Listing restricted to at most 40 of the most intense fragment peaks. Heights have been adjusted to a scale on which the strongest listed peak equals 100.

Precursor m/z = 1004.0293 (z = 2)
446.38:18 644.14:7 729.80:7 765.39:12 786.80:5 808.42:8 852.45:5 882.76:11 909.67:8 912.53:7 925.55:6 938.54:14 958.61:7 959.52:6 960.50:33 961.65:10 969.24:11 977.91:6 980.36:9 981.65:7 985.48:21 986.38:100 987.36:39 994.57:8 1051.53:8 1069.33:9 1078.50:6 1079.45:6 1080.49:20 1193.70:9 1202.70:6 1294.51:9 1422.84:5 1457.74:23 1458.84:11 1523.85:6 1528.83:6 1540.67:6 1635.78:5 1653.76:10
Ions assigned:
ion	m/z
y9	938.54
y11	1080.49
y12	1193.70
y13	1294.51
y14	1422.84
b12	1069.33
b17	1540.67
b18	1653.76
b11-H2O	980.36
b12-H2O	1051.53
b18-H2O	1635.78
First choice: QAAAAATQTIAASQNAAISNK(+6.02) [90%]
PTMs: a heavy SILAC label on K21 | Theoretical neutral mass: 2006.0488 Da | Precursor error: -2.4 ppm | Cleavages seen: 7 of 20 | Protein match: Talin-2 (Tln2, Q71LX4) | Position in protein: 927-947 | Taxon: Mus musculus

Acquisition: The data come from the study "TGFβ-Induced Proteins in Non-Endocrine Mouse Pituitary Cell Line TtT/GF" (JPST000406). Sample source (organism): Mus musculus. Sample details: strain: TtT/GF; material: cultured cells; silac mix: vehicle (light) and TGFβ (heavy); fraction: fraction 20. The proteins had been digested by trypsin. These spectra were measured on LTQ Orbitrap. Expect fragment mass errors of up to 0.5 m/z.